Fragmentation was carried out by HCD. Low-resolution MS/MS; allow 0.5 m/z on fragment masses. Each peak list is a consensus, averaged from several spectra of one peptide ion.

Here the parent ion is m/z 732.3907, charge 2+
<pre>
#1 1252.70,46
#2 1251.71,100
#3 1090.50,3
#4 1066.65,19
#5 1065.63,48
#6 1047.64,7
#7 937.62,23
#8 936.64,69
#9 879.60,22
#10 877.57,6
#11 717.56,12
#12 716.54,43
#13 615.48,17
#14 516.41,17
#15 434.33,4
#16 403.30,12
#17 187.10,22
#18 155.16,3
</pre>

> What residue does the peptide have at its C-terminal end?
The residue is arginine (R).

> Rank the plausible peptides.
LVGEEGYTVLDIR
ID confidence: 99%

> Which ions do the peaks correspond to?
403.30: y3 | 516.41: y4 | 615.48: y5 | 716.54: y6 | 879.60: y7 | 936.64: y8 | 1065.63: y9 | 1251.71: y11 | 1047.64: y9-H2O | 717.56: y6 13C | 937.62: y8 13C | 1066.65: y9 13C | 1252.70: y11 13C

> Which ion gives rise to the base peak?
m/z 1251.71 is y11: the last 11 residues (GEEGYTVLDIR), charge 1+.

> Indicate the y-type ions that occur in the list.
y3, y4, y5, y6, y7, y8, y9 and y11.

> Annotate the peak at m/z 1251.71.
It is y11 at m/z 1251.71: the last 11 residues (GEEGYTVLDIR), charge 1+.